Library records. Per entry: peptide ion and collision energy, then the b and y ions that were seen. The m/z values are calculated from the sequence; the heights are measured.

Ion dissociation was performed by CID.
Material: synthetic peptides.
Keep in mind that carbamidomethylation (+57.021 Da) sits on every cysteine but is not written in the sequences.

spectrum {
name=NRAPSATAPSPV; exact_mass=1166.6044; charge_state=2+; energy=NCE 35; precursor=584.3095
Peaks
(215.139 : 41) y2
(271.151 : 4) b2
(299.159 : 1) b6^2
(302.171 : 3) y3
(342.188 : 5) b3
(349.683 : 1) b7^2
(385.201 : 1) b8^2
(399.224 : 58) y4
(433.728 : 3) b9^2
(439.241 : 1) b4
(470.261 : 17) y5
(477.244 : 4) b10^2
(525.770 : 5) b11^2
(526.273 : 4) b5
(527.288 : 1) y11^2
(571.309 : 5) y6
(597.310 : 8) b6
(642.346 : 2) y7
(698.358 : 19) b7
(729.378 : 1) y8
(769.395 : 100) b8
(826.430 : 6) y9
(866.448 : 2) b9
(897.468 : 6) y10
(953.480 : 38) b10
(1053.569 : 1) y11
}

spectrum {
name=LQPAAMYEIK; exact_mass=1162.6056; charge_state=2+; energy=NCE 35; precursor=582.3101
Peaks
(242.150 : 26) b2
(260.197 : 1) y2
(339.203 : 1) b3
(342.175 : 1) y5^2
(389.239 : 1) y3
(410.240 : 1) b4
(413.212 : 1) y7^2
(461.739 : 20) y8^2
(481.277 : 1) b5
(525.768 : 1) y9^2
(552.303 : 1) y4
(612.317 : 1) b6
(683.343 : 1) y5
(754.380 : 1) y6
(775.381 : 1) b7
(825.417 : 1) y7
(904.423 : 1) b8
(922.470 : 100) y8
(1017.507 : 1) b9
(1050.529 : 1) y9
}

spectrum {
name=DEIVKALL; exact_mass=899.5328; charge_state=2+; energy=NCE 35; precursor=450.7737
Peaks
(132.102 : 9) y1
(245.077 : 70) b2
(245.186 : 70) y2
(272.197 : 1) y5^2
(293.166 : 6) b5^2
(316.223 : 3) y3
(328.684 : 7) b6^2
(328.739 : 7) y6^2
(358.161 : 35) b3
(385.226 : 21) b7^2
(444.318 : 34) y4
(457.229 : 10) b4
(543.386 : 83) y5
(585.324 : 3) b5
(656.361 : 100) b6
(656.471 : 100) y6
(769.445 : 59) b7
(785.513 : 1) y7
}

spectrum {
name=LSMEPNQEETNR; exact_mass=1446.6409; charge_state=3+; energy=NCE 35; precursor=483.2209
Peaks
(175.119 : 4) y1
(201.123 : 16) b2
(260.130 : 1) y4^2
(289.162 : 3) y2
(324.651 : 3) y5^2
(332.164 : 3) b3
(388.680 : 5) y6^2
(390.210 : 8) y3
(445.702 : 5) y7^2
(461.206 : 100) b4
(494.228 : 27) y8^2
(519.252 : 26) y4
(558.259 : 7) b5
(558.749 : 7) y9^2
(624.270 : 15) y10^2
(648.295 : 13) y5
(667.786 : 4) y11^2
(672.302 : 12) b6
(776.353 : 2) y6
(800.361 : 8) b7
(929.403 : 3) b8
(987.449 : 1) y8
(1058.446 : 1) b9
}

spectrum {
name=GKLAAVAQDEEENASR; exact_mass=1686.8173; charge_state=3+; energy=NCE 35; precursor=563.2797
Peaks
(167.098 : 1) y3^2
(175.119 : 4) y1
(186.124 : 4) b2
(221.145 : 1) b5^2
(224.119 : 1) y4^2
(262.151 : 18) y2
(288.640 : 2) y5^2
(299.208 : 2) b3
(306.197 : 3) b7^2
(333.188 : 13) y3
(353.162 : 5) y6^2
(370.227 : 22) b8^2
(370.245 : 22) b4
(417.683 : 5) y7^2
(427.740 : 5) b9^2
(441.282 : 17) b5
(447.231 : 35) y4
(475.197 : 10) y8^2
(492.261 : 19) b10^2
(539.226 : 34) y9^2
(540.350 : 100) b6
(556.783 : 23) b11^2
(574.744 : 89) y10^2
(576.274 : 45) y5
(611.388 : 21) b7
(621.304 : 17) b12^2
(624.279 : 25) y11^2
(659.797 : 21) y12^2
(678.326 : 13) b13^2
(695.316 : 9) y13^2
(705.316 : 50) y6
(713.844 : 19) b14^2
(739.446 : 15) b8
(751.858 : 10) y14^2
(757.360 : 6) b15^2
(834.359 : 10) y7
(854.473 : 6) b9
(949.386 : 31) y8
(983.516 : 5) b10
(1077.444 : 1) y9
(1112.558 : 2) b11
(1148.481 : 1) y10
}

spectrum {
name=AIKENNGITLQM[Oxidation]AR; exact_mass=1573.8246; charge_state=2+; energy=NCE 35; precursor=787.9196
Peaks
(246.156 : 2) y2
(313.223 : 5) b3
(364.190 : 1) b7^2
(393.191 : 10) y3
(442.266 : 21) b4
(453.247 : 1) y8^2
(471.256 : 3) b9^2
(510.269 : 1) y9^2
(521.250 : 24) y4
(556.309 : 13) b5
(567.290 : 2) y10^2
(591.828 : 2) b11^2
(631.812 : 2) y11^2
(634.334 : 22) y5
(665.345 : 6) b12^2
(670.352 : 16) b6
(695.859 : 100) y12^2
(700.864 : 6) b13^2
(727.373 : 6) b7
(735.382 : 77) y6
(752.401 : 15) y13^2
(840.457 : 13) b8
(848.466 : 14) y7
(905.487 : 42) y8
(941.505 : 8) b9
(1019.530 : 23) y9
(1054.589 : 10) b10
(1133.573 : 37) y10
(1182.648 : 10) b11
(1262.616 : 36) y11
(1329.683 : 3) b12
(1390.711 : 2) y12
(1400.720 : 7) b13
}

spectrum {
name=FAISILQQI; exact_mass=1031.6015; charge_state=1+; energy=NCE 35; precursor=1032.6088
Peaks
(332.197 : 2) b3
(388.219 : 7) y3
(419.229 : 5) b4
(501.303 : 17) y4
(532.313 : 19) b5
(614.387 : 8) y5
(645.397 : 24) b6
(701.419 : 17) y6
(773.456 : 51) b7
(814.503 : 13) y7
(885.540 : 1) y8
(901.514 : 100) b8
}